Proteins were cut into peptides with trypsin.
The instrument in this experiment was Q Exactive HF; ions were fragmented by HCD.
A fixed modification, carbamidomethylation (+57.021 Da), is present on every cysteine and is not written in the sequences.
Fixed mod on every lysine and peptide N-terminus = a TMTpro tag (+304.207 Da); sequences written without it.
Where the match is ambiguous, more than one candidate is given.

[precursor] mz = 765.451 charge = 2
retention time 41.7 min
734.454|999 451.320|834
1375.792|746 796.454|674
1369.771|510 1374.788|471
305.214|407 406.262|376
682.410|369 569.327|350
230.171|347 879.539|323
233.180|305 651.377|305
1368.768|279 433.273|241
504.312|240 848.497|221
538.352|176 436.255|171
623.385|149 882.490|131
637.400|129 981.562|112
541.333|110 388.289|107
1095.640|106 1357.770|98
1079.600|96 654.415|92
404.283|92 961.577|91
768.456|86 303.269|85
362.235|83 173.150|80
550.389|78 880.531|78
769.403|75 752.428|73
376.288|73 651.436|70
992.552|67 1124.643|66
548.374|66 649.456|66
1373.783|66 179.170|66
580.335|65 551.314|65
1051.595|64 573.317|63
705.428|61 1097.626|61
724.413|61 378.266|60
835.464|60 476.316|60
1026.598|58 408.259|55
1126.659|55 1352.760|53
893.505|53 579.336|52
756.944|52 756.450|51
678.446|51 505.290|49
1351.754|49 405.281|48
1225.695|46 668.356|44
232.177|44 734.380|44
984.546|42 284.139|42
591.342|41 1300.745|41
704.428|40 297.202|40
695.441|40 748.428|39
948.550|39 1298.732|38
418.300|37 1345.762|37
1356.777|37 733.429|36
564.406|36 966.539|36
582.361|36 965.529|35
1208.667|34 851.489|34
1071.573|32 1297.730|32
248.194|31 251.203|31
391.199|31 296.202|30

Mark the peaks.
mz,ion
451.32,y1+
637.40,y2+
734.45,y3+
848.50,y4+
961.58,y5+
1124.64,y6+
406.26,b1+
569.33,b2+
682.41,b3+
796.45,b4+
893.51,b5+
551.31,b2-H2O+
378.27,a1+
541.33,a2+
654.42,a3+
768.46,a4+
756.45,precursor-H2O++
756.94,precursor-NH3++
391.20,int(YLN)
305.21,whole tag

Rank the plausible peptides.
TYLNPWK - firm, 98%

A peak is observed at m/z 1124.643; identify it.
m/z 1124.643: y6+, the last 6 residues (YLNPWK), charge 1+.

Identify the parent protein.
Serine/threonine-protein kinase Chk1 (CHEK1, O14757), residues 226 to 232.

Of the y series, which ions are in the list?
y1, y2, y3, y4, y5 and y6.

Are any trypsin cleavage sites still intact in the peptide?
None.